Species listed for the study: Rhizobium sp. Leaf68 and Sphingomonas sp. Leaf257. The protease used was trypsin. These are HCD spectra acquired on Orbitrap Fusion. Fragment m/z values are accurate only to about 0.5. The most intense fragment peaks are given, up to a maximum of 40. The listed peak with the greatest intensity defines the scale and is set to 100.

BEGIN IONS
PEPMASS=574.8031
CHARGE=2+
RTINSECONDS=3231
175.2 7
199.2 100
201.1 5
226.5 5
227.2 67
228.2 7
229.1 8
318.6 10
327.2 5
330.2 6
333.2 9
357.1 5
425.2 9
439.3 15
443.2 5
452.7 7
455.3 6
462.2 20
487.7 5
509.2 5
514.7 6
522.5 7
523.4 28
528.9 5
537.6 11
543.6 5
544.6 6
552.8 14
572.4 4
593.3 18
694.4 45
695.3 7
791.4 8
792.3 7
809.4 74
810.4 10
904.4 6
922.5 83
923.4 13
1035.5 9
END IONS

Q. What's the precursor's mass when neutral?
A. Neutral mass = 2 × (m/z − 1.00728) = 1147.592 Da.

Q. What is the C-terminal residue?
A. Residue: arginine (R).

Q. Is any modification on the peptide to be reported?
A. The answer is no.

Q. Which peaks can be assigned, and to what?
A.
- 175.2: y1
- 199.2: a2
- 227.2: b2
- 333.2: y3
- 452.7: y8-H2O++
- 455.3: b4
- 462.2: y4
- 593.3: y5
- 694.4: y6
- 695.3: y6 isotope
- 791.4: y7-H2O
- 809.4: y7
- 810.4: y7 isotope
- 904.4: y8-H2O
- 922.5: y8
- 923.4: y8 isotope
- 1035.5: y9

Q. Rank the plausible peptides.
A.
  ILIDTMEASR - firm

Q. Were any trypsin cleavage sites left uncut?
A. Missed cleavages: none.

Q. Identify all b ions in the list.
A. b2 and b4.

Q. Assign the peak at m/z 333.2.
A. m/z 333.2: y3, the last 3 residues (ASR), charge 1+.

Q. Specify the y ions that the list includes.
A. y1, y3, y4, y5, y6, y7, y8 and y9.